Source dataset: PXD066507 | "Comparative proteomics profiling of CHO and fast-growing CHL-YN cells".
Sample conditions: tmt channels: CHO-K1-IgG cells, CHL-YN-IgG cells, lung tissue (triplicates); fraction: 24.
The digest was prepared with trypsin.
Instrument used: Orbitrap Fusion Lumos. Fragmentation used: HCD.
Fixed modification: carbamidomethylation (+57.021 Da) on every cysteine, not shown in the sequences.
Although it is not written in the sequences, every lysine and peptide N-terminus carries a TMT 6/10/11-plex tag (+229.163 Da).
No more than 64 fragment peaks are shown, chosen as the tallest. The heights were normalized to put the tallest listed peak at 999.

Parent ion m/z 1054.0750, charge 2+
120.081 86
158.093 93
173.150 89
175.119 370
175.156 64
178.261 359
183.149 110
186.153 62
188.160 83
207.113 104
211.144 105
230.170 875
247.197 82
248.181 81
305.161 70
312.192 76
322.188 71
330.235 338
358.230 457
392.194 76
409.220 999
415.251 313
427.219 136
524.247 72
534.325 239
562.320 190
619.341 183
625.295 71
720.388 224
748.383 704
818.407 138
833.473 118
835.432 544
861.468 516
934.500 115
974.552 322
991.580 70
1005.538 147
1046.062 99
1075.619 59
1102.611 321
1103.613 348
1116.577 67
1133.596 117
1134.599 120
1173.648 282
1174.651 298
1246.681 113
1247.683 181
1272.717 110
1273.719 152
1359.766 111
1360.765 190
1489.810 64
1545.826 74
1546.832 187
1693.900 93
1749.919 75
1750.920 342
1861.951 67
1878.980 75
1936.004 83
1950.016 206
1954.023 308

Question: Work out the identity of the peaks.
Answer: y1 175.119, y2 322.188, y3 409.220, y4 524.247, y5 625.295, y7 835.432, y8 934.500, y9 1005.538, y10 1133.596, y11 1246.681, y12 1359.766, y14 1545.826, y16 1749.919, b1 358.230, b2 415.251, b3 562.320, b4 619.341, b5 748.383, b6 861.468, b7 974.552, b8 1102.611, b9 1173.648, b10 1272.717, y1-NH3 158.093, y2-NH3 305.161, y3-NH3 392.194, y7-NH3 818.407, y10-NH3 1116.577, a1 330.235, a3 534.325, a5 720.388, a6 833.473, int PL-CO 183.149, int PL 211.144, int PLT 312.192, int PLTD 427.219, imm. F 120.081, tag ion 230.170, b8 M+1 1103.613, y10 M+1 1134.599, b9 M+1 1174.651, b10 M+1 1273.719

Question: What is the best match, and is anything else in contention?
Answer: QGFGELLQAVPLTDSFR
Conf.: 99%

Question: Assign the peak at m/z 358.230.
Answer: The peak at m/z 358.230 is b1: the first residue (Q), charge 1+.